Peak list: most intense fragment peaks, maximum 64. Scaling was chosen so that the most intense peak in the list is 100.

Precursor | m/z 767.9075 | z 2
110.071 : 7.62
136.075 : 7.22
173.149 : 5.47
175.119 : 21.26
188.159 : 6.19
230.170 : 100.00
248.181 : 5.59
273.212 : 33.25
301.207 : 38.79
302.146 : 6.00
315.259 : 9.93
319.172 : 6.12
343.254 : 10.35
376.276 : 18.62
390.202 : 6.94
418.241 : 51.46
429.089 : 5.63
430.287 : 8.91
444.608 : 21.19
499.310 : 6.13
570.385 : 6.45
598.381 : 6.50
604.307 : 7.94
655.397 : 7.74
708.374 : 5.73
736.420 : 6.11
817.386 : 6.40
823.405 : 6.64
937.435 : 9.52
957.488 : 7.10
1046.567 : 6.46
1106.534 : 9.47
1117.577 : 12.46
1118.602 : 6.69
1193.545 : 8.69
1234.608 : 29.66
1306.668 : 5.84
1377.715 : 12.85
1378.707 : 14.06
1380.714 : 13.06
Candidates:
#1 (tmt)-APTVGFEADVGSR: secure, 99%
Calculated monoisotopic mass: 1533.7990 Da
Mass error: +0.9 ppm
Bond coverage: 8 of 12
Order not fixed by the main ion series: P2-T3, F6-E7, A8-D9, G11-S12
Interpreted peaks:
  230.170 whole tag
  418.241 y4
  301.207 b1
  273.212 a1
  1234.608 y12
  175.119 y1
  1117.577 b9
  937.435 y9
  604.307 y6
  655.397 b5
  598.381 b4
  570.385 a4
  499.310 b3
  319.172 y3
  302.146 y3-NH3

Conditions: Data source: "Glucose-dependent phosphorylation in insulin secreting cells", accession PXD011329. The origin of the sample is Rattus norvegicus. Sample details: strain: INS-1E; material: cell lysate; medium: Krebs-Ringer bicarbonate HEPES buffer; multiplexed conditions: high glucose 16.7 mM and low glucose 2.5 mM at 5, 30 and 60 min. Digestion of the proteins employed trypsin. The instrument was LTQ Orbitrap Elite.